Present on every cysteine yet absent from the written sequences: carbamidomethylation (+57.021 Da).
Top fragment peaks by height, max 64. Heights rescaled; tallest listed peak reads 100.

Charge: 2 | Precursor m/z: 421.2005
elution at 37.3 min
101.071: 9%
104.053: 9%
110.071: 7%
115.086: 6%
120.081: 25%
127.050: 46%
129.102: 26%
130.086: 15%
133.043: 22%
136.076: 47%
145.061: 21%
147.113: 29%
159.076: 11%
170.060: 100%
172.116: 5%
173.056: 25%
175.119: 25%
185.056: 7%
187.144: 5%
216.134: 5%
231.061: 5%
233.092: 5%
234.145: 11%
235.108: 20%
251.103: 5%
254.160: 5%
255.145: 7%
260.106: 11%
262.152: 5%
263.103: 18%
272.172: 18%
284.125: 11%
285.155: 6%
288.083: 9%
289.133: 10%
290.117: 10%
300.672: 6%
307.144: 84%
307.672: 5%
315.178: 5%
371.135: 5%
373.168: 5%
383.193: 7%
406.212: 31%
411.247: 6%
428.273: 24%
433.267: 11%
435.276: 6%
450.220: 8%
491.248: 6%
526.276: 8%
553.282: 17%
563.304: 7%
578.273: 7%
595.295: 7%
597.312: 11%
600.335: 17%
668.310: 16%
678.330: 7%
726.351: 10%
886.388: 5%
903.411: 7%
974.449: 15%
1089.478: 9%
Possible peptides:
- YDITDSK: 0.90
Monoisotopic mass: 840.3865 Da | Precursor error: -0.1 ppm | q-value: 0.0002 | Order taken from the database: T4-D5
Matched peaks:
129.102 y1-H2O
130.086 y1-NH3
136.076 immonium Y
147.113 y1
216.134 y2-H2O
234.145 y2
251.103 a2
450.220 y4
563.304 y5
678.330 y6
Probable co-eluting peptide: GDDFVCK, 2+, precursor 420.68. Ions: b2 173.056, b3 288.083, y2 307.144, y3 406.212, y4 553.282, y5 668.310

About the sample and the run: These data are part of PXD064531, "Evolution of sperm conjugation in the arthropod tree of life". Protease: trypsin. Source instrument: Orbitrap Fusion Lumos.